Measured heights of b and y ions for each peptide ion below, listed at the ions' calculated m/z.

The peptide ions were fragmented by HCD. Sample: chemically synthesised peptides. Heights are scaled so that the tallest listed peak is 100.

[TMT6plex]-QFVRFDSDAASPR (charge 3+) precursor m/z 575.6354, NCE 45
120.081 75 imm(F)
175.119 47 y_1+
272.172 33 y_2+
358.229 85 b_1+
359.204 8 y_3+
380.737 17 b_4++
430.241 18 y_4+
454.271 1 b_5++
501.278 99 y_5+
505.297 81 b_2+
511.785 35 b_6++
555.301 6 b_7++
604.366 26 b_3+
612.814 100 b_8++
616.305 13 y_6+
648.333 24 b_9++
683.851 8 b_10++
684.339 9 y_12++
703.337 36 y_7+
775.894 1 b_12++
818.364 13 y_8+
965.432 11 y_9+
1022.562 1 b_6+
1224.621 2 b_8+

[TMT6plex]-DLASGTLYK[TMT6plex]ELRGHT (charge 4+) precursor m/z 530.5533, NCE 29
120.066 11 y_1+
257.124 1 y_2+
292.169 10 y_5++
314.146 1 y_3+
345.197 12 b_1+
356.690 1 y_6++
411.570 12 y_8+++
449.264 17 y_9+++
458.281 48 b_2+
470.247 3 y_4+
482.947 12 y_10+++
501.954 14 y_11+++
529.318 50 b_3+
530.965 14 y_12+++
535.319 44 y_7++
583.331 6 y_5+
602.689 2 b_12+++
616.350 19 b_4+
616.851 100 y_8++
621.696 3 b_13+++
667.383 25 b_14+++
673.393 71 y_9++
704.416 1 b_9++
712.374 7 y_6+
723.917 14 y_10++
752.428 18 y_11++
768.937 5 b_10++
774.419 21 b_6+
795.944 17 y_12++
887.504 4 b_7+

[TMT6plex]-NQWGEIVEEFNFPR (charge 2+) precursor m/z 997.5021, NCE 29
272.172 18 y_2+
344.213 68 b_1+
472.272 92 b_2+
658.351 63 b_3+
680.352 81 y_5+
715.372 16 b_4+
809.394 66 y_6+
844.415 64 b_5+
938.437 48 y_7+
957.499 67 b_6+
1037.505 52 y_8+
1056.568 68 b_7+
1150.589 57 y_9+
1185.610 58 b_8+
1314.653 69 b_9+
1336.653 100 y_11+
1522.733 100 y_12+
1575.764 18 b_11+
1650.791 20 y_13+
1722.833 26 b_12+
1819.885 18 b_13+

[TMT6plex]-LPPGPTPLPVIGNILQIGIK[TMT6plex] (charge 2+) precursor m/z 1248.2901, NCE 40
343.254 100 b_1+
376.276 95 y_1+
440.307 22 b_2+
489.360 26 y_2+
546.381 97 y_3+
659.465 51 y_4+
747.484 4 y_12++
787.524 30 y_5+
792.482 18 b_6+
852.553 2 y_14++
889.534 2 b_7+
900.608 34 y_6+
1002.619 24 b_8+
1013.692 11 y_7+
1028.640 9 y_18++
1077.167 40 y_19++
1127.735 9 y_8+
1184.756 31 y_9+
1198.740 8 b_10+
1297.840 15 y_10+
1311.824 2 b_11+
1396.909 4 y_11+
1482.888 4 b_13+
1493.962 39 y_12+
1607.046 3 y_13+
1704.099 9 y_14+
1902.199 3 y_16+
1959.220 2 y_17+

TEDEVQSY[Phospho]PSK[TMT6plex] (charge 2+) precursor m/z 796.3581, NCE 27
231.098 5 b_2+
346.124 9 b_3+
376.276 7 y_1+
463.308 3 y_2+
475.167 30 b_4+
509.744 11 y_6++
559.278 10 y_7++
560.361 100 y_3+
574.235 18 b_5+
702.294 8 b_6+
789.326 4 b_7+
803.390 17 y_4+
890.422 52 y_5+
1018.481 6 y_6+
1032.356 7 b_8+
1117.549 8 y_7+